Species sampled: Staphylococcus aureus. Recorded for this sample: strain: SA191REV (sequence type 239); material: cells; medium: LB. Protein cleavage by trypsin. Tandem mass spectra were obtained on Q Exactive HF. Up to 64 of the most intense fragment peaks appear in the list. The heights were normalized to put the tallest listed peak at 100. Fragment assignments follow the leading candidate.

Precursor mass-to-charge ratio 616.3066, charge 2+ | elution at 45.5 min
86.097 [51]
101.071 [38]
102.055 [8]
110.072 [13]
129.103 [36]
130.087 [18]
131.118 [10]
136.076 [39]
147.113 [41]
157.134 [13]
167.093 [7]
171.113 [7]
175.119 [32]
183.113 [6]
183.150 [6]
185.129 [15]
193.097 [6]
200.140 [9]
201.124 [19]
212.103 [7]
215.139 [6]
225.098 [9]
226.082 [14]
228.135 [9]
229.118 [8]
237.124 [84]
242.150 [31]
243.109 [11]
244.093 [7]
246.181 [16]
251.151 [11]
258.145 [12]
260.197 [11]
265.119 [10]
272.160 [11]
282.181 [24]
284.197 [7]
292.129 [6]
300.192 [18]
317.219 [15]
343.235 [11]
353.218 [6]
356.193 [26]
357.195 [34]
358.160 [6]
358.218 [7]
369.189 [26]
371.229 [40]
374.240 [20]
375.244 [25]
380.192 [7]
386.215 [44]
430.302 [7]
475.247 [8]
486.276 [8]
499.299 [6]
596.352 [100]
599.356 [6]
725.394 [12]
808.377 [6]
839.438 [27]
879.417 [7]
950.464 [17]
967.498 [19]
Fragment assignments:
86.097 → imm(L/I)
101.071 → imm(Q)
102.055 → imm(E)
136.076 → imm(Y)
175.119 → y1
212.103 → int PN
226.082 → int NE-H2O
237.124 → a2
243.109 → int QN
244.093 → int NE
265.119 → b2
292.129 → int YQ
369.189 → y3-NH3
386.215 → y3
475.247 → y8-H2O 2+
499.299 → y4
596.352 → y5
725.394 → y6
839.438 → y7
950.464 → y8-NH3
967.498 → y8
Sequence: TYQNEPLPNR, 99%
Elemental formula: C53H82N16O18 | Calculated mass: 1230.5993 Da | Share of listed intensity explained: 48% | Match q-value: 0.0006 | Termini: one end was not made by the enzyme